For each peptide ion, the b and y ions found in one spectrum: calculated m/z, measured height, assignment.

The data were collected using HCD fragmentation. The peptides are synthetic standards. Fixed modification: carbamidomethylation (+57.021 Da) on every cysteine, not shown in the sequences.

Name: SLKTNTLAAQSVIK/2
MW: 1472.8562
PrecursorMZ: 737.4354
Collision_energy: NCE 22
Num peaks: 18
147.113 15 y1
260.197 16 y2
329.218 12 b3
430.266 20 b4
446.297 6 y4
574.356 6 y5
637.377 100 y12 2+
645.393 27 y6
716.430 33 y7
758.441 16 b7
829.514 28 y8
900.515 6 b9
930.562 17 y9
1028.573 5 b10
1044.605 29 y10
1145.652 72 y11
1214.674 13 b12
1327.758 6 b13

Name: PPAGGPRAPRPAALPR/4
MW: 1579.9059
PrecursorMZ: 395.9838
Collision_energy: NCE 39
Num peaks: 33
175.119 45 y1
195.113 5 b2
266.150 1 b3
272.172 24 y2
312.695 8 y6 2+
317.177 2 b7 2+
352.202 1 b11 3+
352.696 2 b8 2+
380.193 3 b5
385.256 8 y3
390.746 1 y7 2+
401.247 3 y11 3+
420.255 3 y12 3+
439.272 20 y8 2+
456.293 21 y4
462.941 40 y14 3+
474.791 17 y9 2+
479.272 2 b10 2+
495.292 100 y15 3+
527.330 18 y5
527.799 3 b11 2+
598.836 5 b13 2+
624.383 86 y6
629.878 2 y12 2+
633.347 2 b7
655.378 3 b14 2+
658.389 6 y13 2+
693.907 7 y14 2+
704.384 2 b8
801.437 2 b9
957.538 3 b10
1054.590 2 b11
1196.665 2 b13

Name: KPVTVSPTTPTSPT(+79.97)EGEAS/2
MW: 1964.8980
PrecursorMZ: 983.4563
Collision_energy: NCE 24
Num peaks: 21
177.087 4 y2
226.155 3 b2
325.223 7 b3
363.151 4 y4
492.194 3 y5
525.340 25 b5
612.372 27 b6
770.260 36 y7
802.384 15 b15 2+
810.472 12 b8
830.895 7 b16 2+
857.292 15 y8
895.416 48 b17 2+
911.520 100 b9
930.935 29 b18 2+
1055.393 60 y10
1109.620 23 b11
1156.441 8 y11
1196.652 56 b12
1354.541 11 y13
1441.573 8 y14

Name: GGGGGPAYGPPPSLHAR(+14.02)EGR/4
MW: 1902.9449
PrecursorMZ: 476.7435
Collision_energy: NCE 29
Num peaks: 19
115.050 5 b2
232.140 4 y2
286.115 5 b5
378.544 17 y10 3+
383.167 1 b6
410.895 23 y11 3+
454.204 12 b7
470.260 6 y8 2+
518.786 55 y9 2+
540.286 4 y15 3+
559.294 3 y16 3+
567.312 100 y10 2+
615.839 54 y11 2+
617.268 3 b8
644.349 51 y12 2+
674.289 10 b9
725.881 18 y13 2+
761.400 6 y14 2+
771.342 1 b10

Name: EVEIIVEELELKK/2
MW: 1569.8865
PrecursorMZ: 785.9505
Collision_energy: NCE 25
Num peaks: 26
147.113 12 y1
229.118 25 b2
275.208 10 y2
358.161 73 b3
388.292 12 y3
471.245 57 b4
494.290 1 y8 2+
517.334 11 y4
550.832 8 y9 2+
584.329 29 b5
607.374 15 y10 2+
630.419 10 y5
671.895 51 y11 2+
683.397 11 b6
721.429 7 y12 2+
759.461 18 y6
812.440 5 b7
888.504 49 y7
941.483 7 b8
987.572 100 y8
1054.567 5 b9
1100.656 86 y9
1183.609 7 b10
1213.740 26 y10
1296.693 3 b11
1342.783 23 y11

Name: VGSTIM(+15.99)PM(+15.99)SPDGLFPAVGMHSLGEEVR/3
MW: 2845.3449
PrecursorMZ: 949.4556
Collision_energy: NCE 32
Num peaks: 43
157.097 7 b2
175.119 16 y1
244.129 5 b3
274.187 27 y2
345.177 6 b4
403.230 8 y3
458.261 9 b5
463.738 12 y8 2+
529.258 3 y9 2+
532.273 2 y4
557.769 11 y10 2+
589.294 22 y5
605.296 13 b6
607.303 10 y11 2+
642.822 4 y12 2+
691.348 54 y13 2+
702.378 13 y6
764.882 21 y14 2+
789.410 29 y7
821.424 3 y15 2+
849.935 12 y16 2+
907.449 8 y17 2+
926.469 31 y8
936.417 4 b9
955.975 25 y18 2+
999.491 18 y19 2+
1029.478 4 b20 2+
1057.510 12 y9
1073.009 4 y20 2+
1114.531 60 y10
1121.535 51 y21 2+
1129.536 4 b22 2+
1195.053 4 y22 2+
1205.518 5 b12
1213.599 17 y11
1284.636 12 y12
1318.602 4 b13
1381.689 100 y13
1465.670 3 b14
1528.758 19 y14
1698.863 9 y16
1910.943 6 y18
1997.975 3 y19

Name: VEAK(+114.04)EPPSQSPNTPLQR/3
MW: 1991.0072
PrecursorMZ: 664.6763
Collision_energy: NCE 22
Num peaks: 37
175.119 2 y1
229.118 23 b2
257.161 2 y4 2+
300.155 5 b3
303.178 1 y2
307.685 1 y5 2+
384.698 2 b6 2+
413.233 64 y7 2+
433.224 3 b7 2+
456.749 21 y8 2+
476.740 3 b8 2+
513.314 20 y4
520.778 3 y9 2+
540.770 10 b9 2+
542.293 8 b4
584.286 28 b10 2+
612.820 7 y11 2+
614.362 7 y5
661.347 100 y12 2+
671.336 47 b5
689.833 1 b12 2+
725.868 6 y13 2+
728.405 6 y6
740.357 7 b13 2+
768.389 5 b6
825.458 67 y7
846.937 8 y14 2+
865.441 2 b7
882.455 35 y15 2+
912.490 26 y8
946.977 6 y16 2+
952.473 6 b8
1040.548 3 y9
1080.532 11 b9
1127.580 3 y10
1167.564 22 b10
1321.686 3 y12

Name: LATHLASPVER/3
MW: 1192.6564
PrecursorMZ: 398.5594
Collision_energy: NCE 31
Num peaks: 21
175.119 39 y1
185.128 13 b2
202.119 4 y3 2+
212.121 2 b4 2+
250.645 50 y4 2+
268.663 4 b5 2+
294.161 3 y5 2+
304.162 26 y2
403.230 41 y3
423.235 37 b4
454.751 56 y8 2+
500.283 78 y4
505.275 18 y9 2+
536.319 12 b5
540.793 26 y10 2+
587.315 52 y5
607.356 9 b6
658.352 100 y6
694.388 7 b7
771.436 67 y7
908.495 5 y8

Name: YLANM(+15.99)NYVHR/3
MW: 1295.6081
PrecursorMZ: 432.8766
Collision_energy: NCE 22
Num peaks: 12
175.119 4 y1
277.155 13 b2
312.178 7 y2
411.246 8 y3
418.198 5 y6 2+
475.219 11 y7 2+
510.738 100 y8 2+
567.280 28 y9 2+
574.310 3 y4
688.353 3 y5
723.313 2 b6
835.388 1 y6

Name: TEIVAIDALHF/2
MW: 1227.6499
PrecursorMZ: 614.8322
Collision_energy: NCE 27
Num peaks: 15
166.086 2 y1
231.098 100 b2
303.145 24 y2
344.182 52 b3
416.229 4 y3
443.250 13 b4
487.266 6 y4
499.787 3 y9 2+
514.287 8 b5
602.293 20 y5
627.371 1 b6
715.377 28 y6
786.414 73 y7
885.483 60 y8
998.567 33 y9

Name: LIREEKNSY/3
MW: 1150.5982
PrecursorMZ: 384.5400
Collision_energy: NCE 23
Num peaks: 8
182.081 6 y1
227.175 2 b2
269.113 2 y2
442.253 2 b7 2+
463.222 43 y7 2+
485.769 12 b8 2+
511.251 10 y4
519.764 100 y8 2+